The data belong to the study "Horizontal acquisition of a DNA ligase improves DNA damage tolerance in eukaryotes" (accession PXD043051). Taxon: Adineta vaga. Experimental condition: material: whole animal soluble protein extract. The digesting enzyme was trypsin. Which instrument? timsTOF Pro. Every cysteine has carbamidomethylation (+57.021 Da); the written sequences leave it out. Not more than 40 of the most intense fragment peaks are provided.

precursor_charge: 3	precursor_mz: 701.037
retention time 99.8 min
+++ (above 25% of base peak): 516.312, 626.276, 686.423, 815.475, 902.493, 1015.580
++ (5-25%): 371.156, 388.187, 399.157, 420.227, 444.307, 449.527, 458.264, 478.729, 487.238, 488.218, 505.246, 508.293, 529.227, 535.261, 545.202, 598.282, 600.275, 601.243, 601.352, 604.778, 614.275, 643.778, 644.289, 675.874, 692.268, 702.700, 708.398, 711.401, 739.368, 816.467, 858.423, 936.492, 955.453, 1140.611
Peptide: ETGENIIESLLSEGLVELR (confidence 90%)
PTMs: none; Elemental formula: C90H153N23O34; Theoretical neutral mass: 2100.0950 Da; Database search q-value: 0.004; Measured neutral mass: 2100.089 Da; Order taken from the database: E1-I6, I7-L10, S12-E13, G14-L15, V16-R19
Matched peaks: 399.157 b4-18, 508.293 y9(2+), 516.312 y4, 626.276 b6-18, 644.289 b6, 686.423 y6, 739.368 b7-18, 902.493 y8, 1015.580 y9